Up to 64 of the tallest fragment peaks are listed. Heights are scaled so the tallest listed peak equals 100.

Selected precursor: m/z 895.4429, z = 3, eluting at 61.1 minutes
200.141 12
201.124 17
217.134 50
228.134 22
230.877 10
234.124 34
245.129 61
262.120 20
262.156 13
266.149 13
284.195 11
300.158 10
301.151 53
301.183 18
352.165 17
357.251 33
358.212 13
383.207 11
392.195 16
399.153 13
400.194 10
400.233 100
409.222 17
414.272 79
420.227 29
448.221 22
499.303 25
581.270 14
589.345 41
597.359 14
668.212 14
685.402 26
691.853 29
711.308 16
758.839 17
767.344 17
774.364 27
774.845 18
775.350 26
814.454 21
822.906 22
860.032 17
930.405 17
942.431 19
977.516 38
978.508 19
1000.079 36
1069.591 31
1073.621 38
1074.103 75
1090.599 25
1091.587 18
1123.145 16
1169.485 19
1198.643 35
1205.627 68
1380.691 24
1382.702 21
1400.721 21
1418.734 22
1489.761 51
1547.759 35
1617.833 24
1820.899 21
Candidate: SVNFVGNYWQANVDLYEK(cm)VPQR
Estimated confidence: likely, 75%
Could also be: anything else (unlikely, 25%)
Marked peaks: 301.151 b3, 383.207 y3-NH3, 400.233 y3, 420.227 a4, 448.221 b4, 499.303 y4, 685.402 y5, 814.454 y6, 977.516 y7, 1090.599 y8, 1205.627 y9, 1400.721 y11-H2O, 1418.734 y11, 1489.761 y12, 1617.833 y13

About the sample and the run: Taxonomy: Galleria mellonella. The sample: material: saliva; time: larva; medium: beeswax. The peptides result from digestion with trypsin. Instrument | Q Exactive HF.